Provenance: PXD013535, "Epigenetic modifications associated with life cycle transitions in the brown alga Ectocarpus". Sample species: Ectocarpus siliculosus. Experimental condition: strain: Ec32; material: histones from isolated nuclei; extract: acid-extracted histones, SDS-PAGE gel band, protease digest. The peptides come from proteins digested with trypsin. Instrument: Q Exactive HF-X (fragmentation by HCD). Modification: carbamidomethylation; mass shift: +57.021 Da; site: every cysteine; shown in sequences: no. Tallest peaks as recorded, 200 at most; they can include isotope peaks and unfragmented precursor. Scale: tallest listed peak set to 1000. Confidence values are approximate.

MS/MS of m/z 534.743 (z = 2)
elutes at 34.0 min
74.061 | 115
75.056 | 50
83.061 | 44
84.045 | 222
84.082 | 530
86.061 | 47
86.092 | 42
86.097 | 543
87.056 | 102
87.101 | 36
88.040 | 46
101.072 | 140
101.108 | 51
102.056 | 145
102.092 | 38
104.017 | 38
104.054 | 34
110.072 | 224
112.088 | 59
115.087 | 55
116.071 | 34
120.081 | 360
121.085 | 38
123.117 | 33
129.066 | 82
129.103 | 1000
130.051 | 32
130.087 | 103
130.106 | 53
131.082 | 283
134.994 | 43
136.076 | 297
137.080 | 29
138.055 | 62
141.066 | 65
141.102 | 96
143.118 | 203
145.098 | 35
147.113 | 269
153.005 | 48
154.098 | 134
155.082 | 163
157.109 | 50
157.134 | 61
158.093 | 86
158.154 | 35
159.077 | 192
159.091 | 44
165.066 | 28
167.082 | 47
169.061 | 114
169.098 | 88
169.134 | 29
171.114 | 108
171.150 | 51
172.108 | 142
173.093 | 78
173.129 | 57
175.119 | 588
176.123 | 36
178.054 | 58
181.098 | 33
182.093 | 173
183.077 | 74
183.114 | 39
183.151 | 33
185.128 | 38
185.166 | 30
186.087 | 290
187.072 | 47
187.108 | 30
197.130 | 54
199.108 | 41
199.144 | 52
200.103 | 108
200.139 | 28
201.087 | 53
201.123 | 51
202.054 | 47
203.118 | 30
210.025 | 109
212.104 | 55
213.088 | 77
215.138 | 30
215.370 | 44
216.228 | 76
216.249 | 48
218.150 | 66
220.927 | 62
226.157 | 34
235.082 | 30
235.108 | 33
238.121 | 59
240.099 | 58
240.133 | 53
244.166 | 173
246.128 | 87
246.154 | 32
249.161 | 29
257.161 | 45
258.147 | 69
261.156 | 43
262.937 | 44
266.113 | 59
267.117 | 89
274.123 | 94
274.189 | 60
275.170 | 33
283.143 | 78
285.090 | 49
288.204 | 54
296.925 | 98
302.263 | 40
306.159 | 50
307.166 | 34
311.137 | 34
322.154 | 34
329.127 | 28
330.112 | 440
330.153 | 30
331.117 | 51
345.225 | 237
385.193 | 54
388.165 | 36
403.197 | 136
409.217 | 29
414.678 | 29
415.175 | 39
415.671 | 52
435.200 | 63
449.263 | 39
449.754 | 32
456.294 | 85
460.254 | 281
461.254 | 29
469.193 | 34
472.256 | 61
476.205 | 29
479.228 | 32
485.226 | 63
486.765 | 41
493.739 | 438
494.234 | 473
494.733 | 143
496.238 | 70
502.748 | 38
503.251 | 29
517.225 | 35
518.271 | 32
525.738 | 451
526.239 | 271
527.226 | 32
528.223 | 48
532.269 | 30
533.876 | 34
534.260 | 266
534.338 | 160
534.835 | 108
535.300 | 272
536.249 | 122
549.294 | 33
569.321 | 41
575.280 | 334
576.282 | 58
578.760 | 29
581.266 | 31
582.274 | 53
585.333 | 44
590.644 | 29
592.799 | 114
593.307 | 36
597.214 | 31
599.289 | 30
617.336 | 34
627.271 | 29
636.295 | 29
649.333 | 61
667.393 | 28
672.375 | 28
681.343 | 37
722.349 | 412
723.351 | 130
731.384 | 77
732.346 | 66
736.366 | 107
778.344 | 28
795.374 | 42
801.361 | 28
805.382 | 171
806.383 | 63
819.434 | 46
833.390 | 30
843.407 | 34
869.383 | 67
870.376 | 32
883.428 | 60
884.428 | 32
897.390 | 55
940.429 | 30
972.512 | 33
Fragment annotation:
- 175.119: y1 +R
- 274.189: y2 +V
- 345.225: y3 +A
- 460.254: y4 +D
- 575.280: y5 +D
- 722.349: y6 +F
- 869.383: y7 +M(ox)
- 435.200: y7^2
- 940.429: y8 +A
- 200.103: b2 +QA
- 157.109: y1-H2O
- 158.093: y1-NH3
- 257.161: y2-NH3
- 805.382: y7-CH4SO
- 403.197: y7-CH4SO^2
- 182.093: b2-H2O
- 183.077: b2-NH3
- 283.143: b3-CH4SO
- 329.127: b3-H2O
- 330.112: b3-NH3
- 101.072: a1
- 172.108: a2
- 502.748: prec-CH4SO^2
- 525.738: prec-H2O^2
- 84.045: Q-NH3 immonium
- 88.040: D immonium
- 104.054: M immonium
- 112.088: R-NH3 immonium
- 120.081: F immonium
- 121.085: F immonium isotope
- 176.123: y1 isotope
- 331.117: b3-NH3 isotope
- 461.254: y4 isotope
- 503.251: prec-CH4SO^2 isotope
- 526.239: prec-H2O^2 isotope
- 576.282: y5 isotope
- 723.351: y6 isotope
- 806.383: y7-CH4SO isotope
Ranking:
* QAM(ox)FDDAVR | 99%
Calculated monoisotopic mass: 1067.4706 Da | Matched intensity: 30% | Cleavages seen: 8 of 8 | Source protein: Pyruvate carboxylase (PYC, D8LCR8) | Position in protein: 310-318 | Stretches of unproven order: none